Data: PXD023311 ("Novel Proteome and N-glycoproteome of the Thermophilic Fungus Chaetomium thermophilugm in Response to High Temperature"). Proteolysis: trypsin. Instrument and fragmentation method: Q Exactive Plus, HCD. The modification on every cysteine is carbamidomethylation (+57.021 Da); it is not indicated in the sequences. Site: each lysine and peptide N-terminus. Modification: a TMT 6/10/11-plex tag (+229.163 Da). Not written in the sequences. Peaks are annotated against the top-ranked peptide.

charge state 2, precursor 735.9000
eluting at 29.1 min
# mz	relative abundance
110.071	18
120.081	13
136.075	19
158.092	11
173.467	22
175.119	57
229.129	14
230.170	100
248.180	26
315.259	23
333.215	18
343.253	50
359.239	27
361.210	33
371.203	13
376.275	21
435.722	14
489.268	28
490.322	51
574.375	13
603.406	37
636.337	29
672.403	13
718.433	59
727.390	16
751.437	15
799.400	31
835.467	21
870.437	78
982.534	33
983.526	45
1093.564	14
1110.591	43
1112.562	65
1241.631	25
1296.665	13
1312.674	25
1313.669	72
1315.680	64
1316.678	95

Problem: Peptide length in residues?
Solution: Residue count: 10.

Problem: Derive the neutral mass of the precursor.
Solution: 1469.785 Da, where the mass equals 2 times (m/z − 1.00728).

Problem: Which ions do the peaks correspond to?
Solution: 175.119 (y1 +R), 359.239 (y3 +IA), 672.403 (y6 +AIE), 835.467 (y7 +Y), 982.534 (y8 +F), 1110.591 (y9 +Q), 361.210 (b1 +M), 489.268 (b2 +Q), 636.337 (b3 +F), 799.400 (b4 +Y), 870.437 (b5 +A), 983.526 (b6 +I), 1112.562 (b7 +E), 158.092 (y1-NH3), 229.129 (y2-NH3), 1093.564 (y9-NH3), 333.215 (a1), 727.390 (p-NH3++), 120.081 (imm(F)), 136.075 (imm(Y)), 230.170 (tag ion)

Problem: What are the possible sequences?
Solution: MQFYAIEIAR [99%]